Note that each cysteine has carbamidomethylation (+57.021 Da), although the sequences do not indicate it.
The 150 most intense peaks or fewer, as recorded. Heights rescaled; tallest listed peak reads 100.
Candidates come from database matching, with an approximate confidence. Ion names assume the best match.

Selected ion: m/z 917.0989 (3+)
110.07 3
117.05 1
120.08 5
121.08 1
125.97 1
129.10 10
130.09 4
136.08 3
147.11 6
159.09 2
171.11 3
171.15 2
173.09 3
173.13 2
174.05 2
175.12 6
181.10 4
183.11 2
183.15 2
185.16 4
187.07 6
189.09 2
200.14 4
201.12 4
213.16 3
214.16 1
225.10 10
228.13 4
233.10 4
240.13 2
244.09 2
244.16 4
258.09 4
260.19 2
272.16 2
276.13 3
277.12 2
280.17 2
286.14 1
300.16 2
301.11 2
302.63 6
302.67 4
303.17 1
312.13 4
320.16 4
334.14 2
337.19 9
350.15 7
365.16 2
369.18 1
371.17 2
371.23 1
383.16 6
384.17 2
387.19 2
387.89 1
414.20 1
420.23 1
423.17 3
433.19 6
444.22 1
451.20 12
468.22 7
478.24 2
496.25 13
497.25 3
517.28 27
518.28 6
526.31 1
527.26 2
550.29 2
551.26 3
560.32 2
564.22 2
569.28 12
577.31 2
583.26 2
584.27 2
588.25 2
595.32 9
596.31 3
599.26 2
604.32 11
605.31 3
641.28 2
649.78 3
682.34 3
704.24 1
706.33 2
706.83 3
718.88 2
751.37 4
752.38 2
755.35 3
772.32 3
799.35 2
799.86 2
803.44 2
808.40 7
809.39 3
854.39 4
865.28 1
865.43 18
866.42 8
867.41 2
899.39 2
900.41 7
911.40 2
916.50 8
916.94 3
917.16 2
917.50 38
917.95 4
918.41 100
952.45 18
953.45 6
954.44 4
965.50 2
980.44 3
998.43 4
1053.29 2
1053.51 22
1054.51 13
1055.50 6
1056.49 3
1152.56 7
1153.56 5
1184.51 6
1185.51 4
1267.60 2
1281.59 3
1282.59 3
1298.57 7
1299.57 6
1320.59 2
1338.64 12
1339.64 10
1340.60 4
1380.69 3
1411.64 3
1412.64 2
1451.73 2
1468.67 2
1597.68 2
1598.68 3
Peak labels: 147.11 [y1], 260.19 [y2], 420.23 [y3], 517.28 [y4], 604.32 [y5], 751.37 [y6], 808.40 [y7], 865.43 [y8], 952.45 [y9], 1053.51 [y10], 527.26 [y10^2], 1152.56 [y11], 1281.59 [y12], 1338.64 [y13], 1451.73 [y14], 225.10 [b2], 312.13 [b3], 383.16 [b4], 496.25 [b5], 595.32 [b6], 682.34 [b7], 854.39 [b9], 911.40 [b10], 998.43 [b11], 1184.51 [b13], 1298.57 [b14], 649.78 [b14^2], 1411.64 [b15], 706.33 [b15^2], 1468.67 [b16], 1597.68 [b17], 799.35 [b17^2], 129.10 [y1-18], 130.09 [y1-17], 468.22 [y9-17^2], 867.41 [y17-18^2], 365.16 [b4-18], 478.24 [b5-18], 577.31 [b6-18], 980.44 [b11-18], 641.28 [b14-17^2], 171.11 [internal-IG], 173.13 [internal-VT-28], 183.11 [internal-VT-18], 185.16 [internal-IV-28], 187.07 [internal-GE], 189.09 [internal-TS], 200.14 [internal-NI-28], 201.12 [internal-VT], 213.16 [internal-IV], 228.13 [internal-NI], 244.09 [internal-EN], 258.09 [internal-PC], 272.16 [internal-SAI], 286.14 [internal-GEV], 300.16 [internal-IGE], 301.11 [internal-GEN], 371.17 [internal-PCL], 371.23 [internal-SAIV], 387.19 [internal-GEVT], 414.20 [internal-GENI], 110.07 [H immonium], 120.08 [F immonium], 384.17 [b4 isotope], 497.25 [b5 isotope], 518.28 [y4 isotope], 706.83 [b15^2 isotope], 752.38 [y6 isotope], 866.42 [y8 isotope], 1054.51 [y10 isotope], 1055.50 [y10 2nd isotope], 1056.49 [y10 3rd isotope], 1153.56 [y11 isotope], 1185.51 [b13 isotope], 1282.59 [y12 isotope], 1299.57 [b14 isotope], 1339.64 [y13 isotope], 1412.64 [b15 isotope], 1598.68 [b17 isotope]
Proposed peptide: SHSAIVSGDGSGENIGEVTSGGFSPCLK (confidence 99%)
Mods: only the fixed ones | Elemental formula: C114H181N33O44S | Precursor mass error: +3.2 ppm | Bond coverage: 24 of 27 | From protein: Aminomethyltransferase (LOC100824957, I1J202) | Taxon: Brachypodium distachyon | Measured neutral mass: 2748.275 Da | Stretches of unproven order: S1-H2, G8-D9, G12-E13

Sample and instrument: Sample origin: Brachypodium distachyon. Sample details: material: leaf; health: healthy; extract: co-immunoprecipitation eluate, in-gel trypsin digest. The peptides come from proteins digested with trypsin. Fragmentation: HCD; instrument: Q Exactive HF.